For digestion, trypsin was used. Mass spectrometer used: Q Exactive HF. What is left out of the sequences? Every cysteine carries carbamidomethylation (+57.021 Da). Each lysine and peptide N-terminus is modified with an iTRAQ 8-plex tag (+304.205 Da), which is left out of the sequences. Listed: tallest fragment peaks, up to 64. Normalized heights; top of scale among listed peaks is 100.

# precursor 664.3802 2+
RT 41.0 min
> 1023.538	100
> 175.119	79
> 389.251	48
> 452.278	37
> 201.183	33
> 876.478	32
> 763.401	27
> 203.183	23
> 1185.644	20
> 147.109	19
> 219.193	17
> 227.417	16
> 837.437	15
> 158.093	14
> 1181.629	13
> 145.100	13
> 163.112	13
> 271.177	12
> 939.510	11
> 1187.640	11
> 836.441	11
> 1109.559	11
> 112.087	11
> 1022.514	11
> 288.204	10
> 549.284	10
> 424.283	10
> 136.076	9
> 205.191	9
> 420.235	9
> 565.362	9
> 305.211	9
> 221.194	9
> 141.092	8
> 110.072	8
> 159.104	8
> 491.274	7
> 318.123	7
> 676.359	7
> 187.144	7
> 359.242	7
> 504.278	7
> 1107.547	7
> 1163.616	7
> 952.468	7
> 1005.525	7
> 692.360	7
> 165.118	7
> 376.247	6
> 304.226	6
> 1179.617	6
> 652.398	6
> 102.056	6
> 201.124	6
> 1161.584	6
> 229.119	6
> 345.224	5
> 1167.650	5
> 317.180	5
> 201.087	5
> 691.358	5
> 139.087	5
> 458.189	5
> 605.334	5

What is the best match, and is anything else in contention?
FISATDTIR 99%

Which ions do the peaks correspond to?
112.087 (R-NH3 immonium), 158.093 (y1-NH3), 175.119 (y1), 271.177 (y2-NH3), 288.204 (y2), 305.211 (tag ion), 389.251 (y3), 424.283 (a1), 452.278 (b1), 504.278 (y4), 565.362 (b2), 652.398 (b3), 676.359 (y6), 763.401 (y7), 876.478 (y8), 939.510 (b6)